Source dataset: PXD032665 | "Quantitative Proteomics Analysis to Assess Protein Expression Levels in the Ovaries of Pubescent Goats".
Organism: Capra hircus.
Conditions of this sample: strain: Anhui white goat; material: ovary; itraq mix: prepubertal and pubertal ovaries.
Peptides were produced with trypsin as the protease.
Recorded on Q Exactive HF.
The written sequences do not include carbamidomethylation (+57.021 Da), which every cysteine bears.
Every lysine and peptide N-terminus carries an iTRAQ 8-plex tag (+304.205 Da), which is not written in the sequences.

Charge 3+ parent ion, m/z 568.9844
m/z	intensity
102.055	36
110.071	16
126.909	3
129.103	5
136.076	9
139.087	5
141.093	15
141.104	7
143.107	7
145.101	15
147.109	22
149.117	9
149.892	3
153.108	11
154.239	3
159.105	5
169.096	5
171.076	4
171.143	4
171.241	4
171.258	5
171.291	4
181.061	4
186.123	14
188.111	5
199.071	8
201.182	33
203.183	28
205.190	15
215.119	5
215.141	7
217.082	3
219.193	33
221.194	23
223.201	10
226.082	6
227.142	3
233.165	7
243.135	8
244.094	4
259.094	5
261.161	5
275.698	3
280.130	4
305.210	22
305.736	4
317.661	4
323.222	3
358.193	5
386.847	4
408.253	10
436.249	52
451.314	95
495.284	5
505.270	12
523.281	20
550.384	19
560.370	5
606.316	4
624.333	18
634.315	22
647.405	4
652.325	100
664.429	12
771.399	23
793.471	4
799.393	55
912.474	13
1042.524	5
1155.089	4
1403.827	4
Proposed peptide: MSEFLENVK
Assignment confidence: 0.99
Calculated mass: 1703.9378 Da
Precursor error: -3.7 ppm
Share of listed intensity explained: 58%
Bonds covered: 8 of 8
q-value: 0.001
Neutral mass: 1703.931 Da
Residues whose order the peaks leave open: none
What each peak is:
- imm(E), 102.055
- int(SE-H2O), 199.071
- int(SE), 217.082
- int(EN-H2O), 226.082
- int(FL-CO), 233.165
- int(EN), 244.094
- int(FL), 261.161
- y2^2, 275.698
- cleaved tag, 305.210
- a1, 408.253
- b1, 436.249
- y1, 451.314
- a2, 495.284
- b2-H2O, 505.270
- b2, 523.281
- y2, 550.384
- a3, 624.333
- b3-H2O, 634.315
- y3-NH3, 647.405
- b3, 652.325
- y3, 664.429
- a4, 771.399
- y4, 793.471
- b4, 799.393
- b5, 912.474